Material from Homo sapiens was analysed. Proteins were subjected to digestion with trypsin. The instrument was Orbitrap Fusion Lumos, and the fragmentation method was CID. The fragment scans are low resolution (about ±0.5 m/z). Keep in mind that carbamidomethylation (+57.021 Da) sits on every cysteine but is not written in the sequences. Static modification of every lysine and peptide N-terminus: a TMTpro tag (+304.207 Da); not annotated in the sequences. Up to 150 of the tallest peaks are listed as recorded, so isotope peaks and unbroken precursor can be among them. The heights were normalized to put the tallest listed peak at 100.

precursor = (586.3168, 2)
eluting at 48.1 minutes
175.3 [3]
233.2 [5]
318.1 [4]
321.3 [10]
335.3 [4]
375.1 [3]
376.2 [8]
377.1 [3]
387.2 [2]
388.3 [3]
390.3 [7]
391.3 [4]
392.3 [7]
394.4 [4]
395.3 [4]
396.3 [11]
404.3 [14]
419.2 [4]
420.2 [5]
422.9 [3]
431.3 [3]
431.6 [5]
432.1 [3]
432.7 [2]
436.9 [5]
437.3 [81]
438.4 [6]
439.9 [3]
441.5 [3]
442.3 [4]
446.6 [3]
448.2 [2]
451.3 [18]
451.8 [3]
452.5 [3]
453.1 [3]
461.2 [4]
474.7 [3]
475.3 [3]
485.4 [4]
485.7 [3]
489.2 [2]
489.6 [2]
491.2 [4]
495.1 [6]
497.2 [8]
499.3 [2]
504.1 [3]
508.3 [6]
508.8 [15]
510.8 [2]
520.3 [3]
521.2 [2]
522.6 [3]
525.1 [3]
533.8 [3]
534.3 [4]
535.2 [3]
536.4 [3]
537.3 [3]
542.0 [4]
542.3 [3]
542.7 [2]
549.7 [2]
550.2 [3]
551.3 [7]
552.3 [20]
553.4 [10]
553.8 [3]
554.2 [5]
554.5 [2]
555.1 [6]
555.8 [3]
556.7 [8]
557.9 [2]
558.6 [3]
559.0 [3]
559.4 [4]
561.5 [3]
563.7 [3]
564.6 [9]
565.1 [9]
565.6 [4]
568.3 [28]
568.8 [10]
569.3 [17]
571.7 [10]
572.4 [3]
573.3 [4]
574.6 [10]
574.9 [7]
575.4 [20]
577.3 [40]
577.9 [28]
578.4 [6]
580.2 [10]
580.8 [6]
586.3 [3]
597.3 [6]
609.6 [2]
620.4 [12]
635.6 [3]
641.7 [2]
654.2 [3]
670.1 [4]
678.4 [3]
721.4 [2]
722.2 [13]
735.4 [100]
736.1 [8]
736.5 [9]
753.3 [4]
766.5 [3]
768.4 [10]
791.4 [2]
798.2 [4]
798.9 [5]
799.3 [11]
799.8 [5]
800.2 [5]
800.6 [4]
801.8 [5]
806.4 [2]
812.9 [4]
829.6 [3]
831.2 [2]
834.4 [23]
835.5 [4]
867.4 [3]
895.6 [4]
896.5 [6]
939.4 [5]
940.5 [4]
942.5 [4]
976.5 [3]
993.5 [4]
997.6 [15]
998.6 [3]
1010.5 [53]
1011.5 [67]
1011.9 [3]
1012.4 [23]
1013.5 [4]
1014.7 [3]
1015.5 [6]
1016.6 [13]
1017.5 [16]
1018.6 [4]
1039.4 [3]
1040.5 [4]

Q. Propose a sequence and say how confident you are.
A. VSEDVYR
Chance of being right: 95%

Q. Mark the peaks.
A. 321.3 [y2-NH3], 404.3 [b1], 420.2 [y3-NH3], 437.3 [y3], 438.4 [y3+i], 491.2 [b2], 552.3 [y4], 577.3 [parent-H2O²⁺], 620.4 [b3], 735.4 [b4], 768.4 [y6], 834.4 [b5], 835.5 [b5+i], 997.6 [b6], 998.6 [b6+i]

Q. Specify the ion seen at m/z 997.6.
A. That peak, m/z 997.6, is b6: the first 6 residues (VSEDVY), charge 1+.